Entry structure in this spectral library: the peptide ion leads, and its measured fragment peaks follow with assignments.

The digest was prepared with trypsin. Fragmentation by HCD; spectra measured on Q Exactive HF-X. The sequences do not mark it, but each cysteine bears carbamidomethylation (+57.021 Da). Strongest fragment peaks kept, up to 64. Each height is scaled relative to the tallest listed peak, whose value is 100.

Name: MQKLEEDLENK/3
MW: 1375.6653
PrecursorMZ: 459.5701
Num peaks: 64
100.077 17
101.073 8 Q immonium
102.057 21 E immonium
104.055 70 M immonium
120.083 16
127.088 9
129.104 86 y1-H2O
130.088 24 y1-NH3
143.120 32
145.099 40
147.115 52 y1
149.077 10
155.084 12
171.115 10
173.095 38
173.131 12
183.116 10
185.168 11
186.126 8
187.147 27
197.131 10
201.126 17
215.142 28
226.122 14
231.101 10
239.154 13
240.137 20
241.085 10
243.137 11
244.133 10 y2-NH3
248.164 9
258.148 15
260.201 40
261.159 34 y2
268.170 21
313.117 8
331.144 10
349.213 24
353.225 8
354.171 17
365.216 8
372.192 15 y3-H2O
390.204 12 y3
424.189 8
441.213 10
442.195 20
448.283 46
451.256 10
488.237 9
503.290 17 y4
533.300 47
547.353 24
559.298 15 y9++
614.322 21 y10-H2O++
614.818 30 y10-NH3++
618.316 14 y5
634.350 100
635.306 16
660.438 20
685.400 10
747.441 74
748.392 20
876.409 12 y7
989.495 15 y8
Assignment confidence: 99%